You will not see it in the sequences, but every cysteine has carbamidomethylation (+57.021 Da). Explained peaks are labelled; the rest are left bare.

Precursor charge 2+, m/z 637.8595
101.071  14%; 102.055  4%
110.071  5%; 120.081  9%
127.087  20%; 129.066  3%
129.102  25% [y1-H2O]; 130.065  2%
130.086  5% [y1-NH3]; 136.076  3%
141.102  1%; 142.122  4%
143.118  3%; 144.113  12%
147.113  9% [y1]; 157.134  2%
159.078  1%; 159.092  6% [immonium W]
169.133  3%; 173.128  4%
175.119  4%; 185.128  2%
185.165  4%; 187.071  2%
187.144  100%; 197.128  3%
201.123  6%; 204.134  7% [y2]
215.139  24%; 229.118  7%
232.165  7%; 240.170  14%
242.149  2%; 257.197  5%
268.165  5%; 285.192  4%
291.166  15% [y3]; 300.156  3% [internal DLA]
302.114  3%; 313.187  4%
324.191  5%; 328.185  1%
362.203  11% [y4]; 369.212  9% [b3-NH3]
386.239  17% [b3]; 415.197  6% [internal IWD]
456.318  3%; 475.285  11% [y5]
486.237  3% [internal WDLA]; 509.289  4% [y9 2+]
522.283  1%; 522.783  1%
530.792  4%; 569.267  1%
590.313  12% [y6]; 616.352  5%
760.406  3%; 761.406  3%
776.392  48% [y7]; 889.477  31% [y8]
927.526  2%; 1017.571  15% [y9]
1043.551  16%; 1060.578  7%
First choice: [Carbamyl]-TIKIWDLASGK
Confidence: tentative, 55%
Other candidates: TIK[Carbamyl]IWDLASGK (tentative, 45%)
From protein: Pleiotropic regulator 1 (PLRG1, O43660); Position in protein: 227-237; Precursor neutral mass: 1273.704 Da

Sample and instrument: In terms of species, the sample is from Homo sapiens. Conditions of this sample: strain: LoVo. Protease: trypsin. MS2 fragmentation method: HCD.